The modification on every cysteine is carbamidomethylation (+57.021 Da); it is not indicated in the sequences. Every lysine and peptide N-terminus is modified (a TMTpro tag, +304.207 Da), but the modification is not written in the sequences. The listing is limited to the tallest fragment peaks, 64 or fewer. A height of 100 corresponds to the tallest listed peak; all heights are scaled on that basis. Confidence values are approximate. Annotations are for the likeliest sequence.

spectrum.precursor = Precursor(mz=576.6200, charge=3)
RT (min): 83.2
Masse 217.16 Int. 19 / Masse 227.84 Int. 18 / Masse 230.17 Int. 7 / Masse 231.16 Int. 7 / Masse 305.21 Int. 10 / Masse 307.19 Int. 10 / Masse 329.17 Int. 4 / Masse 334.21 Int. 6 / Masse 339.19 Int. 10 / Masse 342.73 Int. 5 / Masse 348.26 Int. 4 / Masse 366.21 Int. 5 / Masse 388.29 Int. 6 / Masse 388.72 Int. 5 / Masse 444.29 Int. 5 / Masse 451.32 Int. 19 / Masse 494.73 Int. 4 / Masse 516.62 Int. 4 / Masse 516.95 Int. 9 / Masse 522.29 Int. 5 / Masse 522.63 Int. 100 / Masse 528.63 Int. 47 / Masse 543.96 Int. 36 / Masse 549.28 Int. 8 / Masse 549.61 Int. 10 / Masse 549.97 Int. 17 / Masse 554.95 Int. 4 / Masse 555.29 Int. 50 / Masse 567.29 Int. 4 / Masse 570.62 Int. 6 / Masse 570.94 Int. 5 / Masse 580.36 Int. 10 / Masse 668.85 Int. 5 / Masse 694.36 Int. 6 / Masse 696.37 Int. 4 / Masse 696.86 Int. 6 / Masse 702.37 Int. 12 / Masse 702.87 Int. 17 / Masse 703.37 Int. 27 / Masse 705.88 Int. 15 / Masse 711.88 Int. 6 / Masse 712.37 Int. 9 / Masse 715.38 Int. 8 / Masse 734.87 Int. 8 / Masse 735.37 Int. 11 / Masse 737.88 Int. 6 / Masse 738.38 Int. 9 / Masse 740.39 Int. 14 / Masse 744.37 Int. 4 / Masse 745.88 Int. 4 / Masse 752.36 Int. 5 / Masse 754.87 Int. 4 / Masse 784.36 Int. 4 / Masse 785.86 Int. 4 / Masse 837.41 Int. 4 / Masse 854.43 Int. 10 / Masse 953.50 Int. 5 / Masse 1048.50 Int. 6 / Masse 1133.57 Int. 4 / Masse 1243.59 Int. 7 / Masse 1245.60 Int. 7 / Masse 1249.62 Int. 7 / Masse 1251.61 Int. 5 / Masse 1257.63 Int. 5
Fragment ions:
451.32: y1 +K
580.36: y2 +E
740.39: y3 +C
854.43: y4 +N
953.50: y5 +V
231.16: b1^2 +R
494.73: b5^2
837.41: y4-NH3
339.19: b3-H3PO4^2
388.72: b4-H3PO4^2
543.96: p-H3PO4^3
555.29: p-CH4SO^3
570.62: p-H2O^3
570.94: p-NH3^3
305.21: intact tag
Peptide: RM(+15.99)S(+79.97)VNCEK
Assignment confidence: 0.99
Modifications: oxidation on M2 and phosphorylation on S3
Monoisotopic mass: 1726.8393 Da
Mass error: -0.6 ppm
Cleavages seen: 6 of 7
From protein: Mediator of RNA polymerase II transcription subunit 12-like protein (MED12L, Q86YW9)
Residues: 676-683
Taxon: Homo sapiens
Observed mass: 1726.838 Da
Residues the ladder does not order: M2-S3

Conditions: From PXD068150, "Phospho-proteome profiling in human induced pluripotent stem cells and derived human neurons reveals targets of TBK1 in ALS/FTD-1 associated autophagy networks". In terms of species, the sample is from Homo sapiens. Sample details: method: TMTpro 18-plex, Orbitrap HCD MS2. Enzyme used for proteolysis: trypsin. Method used for fragmentation: HCD.